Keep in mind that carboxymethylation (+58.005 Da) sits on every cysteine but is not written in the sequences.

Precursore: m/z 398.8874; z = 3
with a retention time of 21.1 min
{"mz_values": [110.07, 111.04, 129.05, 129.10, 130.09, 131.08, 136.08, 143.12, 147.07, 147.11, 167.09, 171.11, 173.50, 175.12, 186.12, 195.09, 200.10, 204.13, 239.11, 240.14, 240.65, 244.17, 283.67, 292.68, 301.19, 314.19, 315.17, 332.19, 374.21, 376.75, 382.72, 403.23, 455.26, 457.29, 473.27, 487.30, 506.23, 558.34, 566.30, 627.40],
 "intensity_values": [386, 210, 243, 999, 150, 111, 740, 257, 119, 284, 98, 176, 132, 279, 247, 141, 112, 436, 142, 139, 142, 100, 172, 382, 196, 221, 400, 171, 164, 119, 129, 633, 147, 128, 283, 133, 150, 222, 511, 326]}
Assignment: KGKDSLYAQGK (almost certain, 99%)
Precursor mass error: -0.1 ppm
Intensity explained: 47%
Bonds covered: 6 of 10
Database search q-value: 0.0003
Source protein: Large ribosomal subunit protein eL42 (RPL36A, P83881)
Organism: Homo sapiens
Peak annotations:
y1-18 129.10
imm. Y 136.08
y4 403.23
y5 566.30
y2 204.13
y3-17 315.17
y1 147.11
b2 186.12
y3-18 314.19
y3 332.19
y1-17 130.09

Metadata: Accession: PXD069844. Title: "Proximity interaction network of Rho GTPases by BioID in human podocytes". Sample organism: Homo sapiens. Recorded for this sample: material: immortalized podocytes, streptavidin pulldown; treatment: BioID bait Cdc42; genotype: wild type. Digestion of the proteins employed trypsin. Run on Orbitrap Fusion.